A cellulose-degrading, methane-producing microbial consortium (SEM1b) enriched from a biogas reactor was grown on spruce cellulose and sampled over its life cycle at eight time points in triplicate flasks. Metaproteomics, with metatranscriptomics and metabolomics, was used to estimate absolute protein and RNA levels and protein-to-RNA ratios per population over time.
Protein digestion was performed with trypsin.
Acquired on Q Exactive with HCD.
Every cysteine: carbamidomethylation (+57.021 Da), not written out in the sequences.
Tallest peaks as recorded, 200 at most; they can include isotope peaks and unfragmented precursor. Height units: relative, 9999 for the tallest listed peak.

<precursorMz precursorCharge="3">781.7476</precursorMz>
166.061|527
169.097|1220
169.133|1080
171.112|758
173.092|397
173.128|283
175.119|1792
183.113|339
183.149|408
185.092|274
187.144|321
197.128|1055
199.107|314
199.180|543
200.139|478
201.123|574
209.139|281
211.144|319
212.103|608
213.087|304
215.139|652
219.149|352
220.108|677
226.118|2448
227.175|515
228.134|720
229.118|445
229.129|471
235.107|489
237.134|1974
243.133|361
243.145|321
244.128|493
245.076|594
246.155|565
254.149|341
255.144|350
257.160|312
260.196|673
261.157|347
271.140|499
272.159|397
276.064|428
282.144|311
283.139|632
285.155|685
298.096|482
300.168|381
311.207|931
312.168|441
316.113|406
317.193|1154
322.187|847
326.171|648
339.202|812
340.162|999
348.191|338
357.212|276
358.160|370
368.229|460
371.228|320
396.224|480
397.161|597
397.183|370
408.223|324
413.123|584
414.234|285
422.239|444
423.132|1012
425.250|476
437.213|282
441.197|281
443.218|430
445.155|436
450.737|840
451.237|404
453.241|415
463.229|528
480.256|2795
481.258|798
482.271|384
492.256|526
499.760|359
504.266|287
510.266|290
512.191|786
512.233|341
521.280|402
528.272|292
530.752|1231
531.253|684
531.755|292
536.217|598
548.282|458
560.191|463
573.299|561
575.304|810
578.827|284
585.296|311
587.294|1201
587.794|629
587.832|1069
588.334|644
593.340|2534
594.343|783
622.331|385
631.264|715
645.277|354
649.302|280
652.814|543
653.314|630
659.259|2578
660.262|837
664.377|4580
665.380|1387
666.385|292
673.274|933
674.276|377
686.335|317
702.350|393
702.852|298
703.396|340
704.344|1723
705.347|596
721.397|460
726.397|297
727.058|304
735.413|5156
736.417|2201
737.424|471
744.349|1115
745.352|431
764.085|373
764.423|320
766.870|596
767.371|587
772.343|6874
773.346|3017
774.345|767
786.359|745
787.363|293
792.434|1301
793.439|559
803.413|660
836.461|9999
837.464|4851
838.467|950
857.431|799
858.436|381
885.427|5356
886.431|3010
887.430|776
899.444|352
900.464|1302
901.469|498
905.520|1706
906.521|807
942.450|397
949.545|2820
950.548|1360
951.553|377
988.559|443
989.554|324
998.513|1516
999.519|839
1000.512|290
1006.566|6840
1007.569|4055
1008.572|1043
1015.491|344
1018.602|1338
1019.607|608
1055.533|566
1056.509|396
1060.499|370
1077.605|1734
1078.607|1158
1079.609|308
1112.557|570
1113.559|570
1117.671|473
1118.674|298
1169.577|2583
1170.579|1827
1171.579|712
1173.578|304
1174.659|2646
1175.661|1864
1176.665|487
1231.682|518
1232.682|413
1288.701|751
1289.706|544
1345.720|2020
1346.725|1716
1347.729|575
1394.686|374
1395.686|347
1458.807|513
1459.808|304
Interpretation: VHCDFLILGGGPAGLTAAIYAAR, confident
Mods: only the fixed ones
Share of listed intensity explained: 73%
Cleavages seen: 21 of 22
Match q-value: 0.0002
From protein: Thioredoxin reductase (Cthe_1946, A3DGT5)
Taxon: Acetivibrio thermocellus
Peak identities:
169.097	internal-PA
171.112	internal-LG
173.092	internal-TA
175.119	y1
187.144	internal-LT-CO
197.128	internal-LT-H2O
199.180	internal-LI-CO
209.139	a2
212.103	internal-GGP
215.139	internal-LT
226.118	internal-GPA
227.175	internal-LI
228.134	internal-LGG
229.129	y2-NH3
235.107	internal-YA
237.134	b2
244.128	internal-TAA
246.155	y2
254.149	internal-GLT-H2O
261.157	internal-FL
272.159	internal-GLT
276.064	internal-CD
283.139	internal-GGPA
285.155	internal-LGGG
298.096	internal-HC
300.168	y3-NH3
317.193	y3
339.202	internal-PAGL
348.191	internal-AIY
357.212	internal-LTAA
397.161	b3
413.123	internal-HCD
423.132	internal-CDF
443.218	b7++
463.229	y4-NH3
480.256	y4
481.258	y4 iso1
499.760	b8++
512.191	b4
528.272	b9++
536.217	internal-CDFL
560.191	internal-HCDF
578.827	y12-H2O++
585.296	b11++
587.832	y12++
588.334	y12++ iso1
593.340	y5
594.343	y5 iso1
631.264	a5
659.259	b5
660.262	b5 iso1
664.377	y6
665.380	y6 iso1
666.385	y6 iso2
721.397	y16-NH3++
735.413	y7
736.417	y7 iso1
737.424	y7 iso2
744.349	a6
745.352	a6 iso1
772.343	b6
773.346	b6 iso1
774.345	b6 iso2
836.461	y8
837.464	y8 iso1
838.467	y8 iso2
857.431	a7
858.436	a7 iso1
885.427	b7
886.431	b7 iso1
887.430	b7 iso2
949.545	y9
950.548	y9 iso1
951.553	y9 iso2
988.559	y10-H2O
989.554	y10-H2O iso1
998.513	b8
999.519	b8 iso1
1006.566	y10
1007.569	y10 iso1
1008.572	y10 iso2
1055.533	b9
1077.605	y11
1078.607	y11 iso1
1079.609	y11 iso2
1112.557	b10
1113.559	b10 iso1
1169.577	b11
1170.579	b11 iso1
1171.579	b11 iso2
1174.659	y12
1175.661	y12 iso1
1176.665	y12 iso2
1231.682	y13
1232.682	y13 iso1
1288.701	y14
1289.706	y14 iso1
1345.720	y15
1346.725	y15 iso1
1347.729	y15 iso2
1394.686	b14
1395.686	b14 iso1
1458.807	y16
1459.808	y16 iso1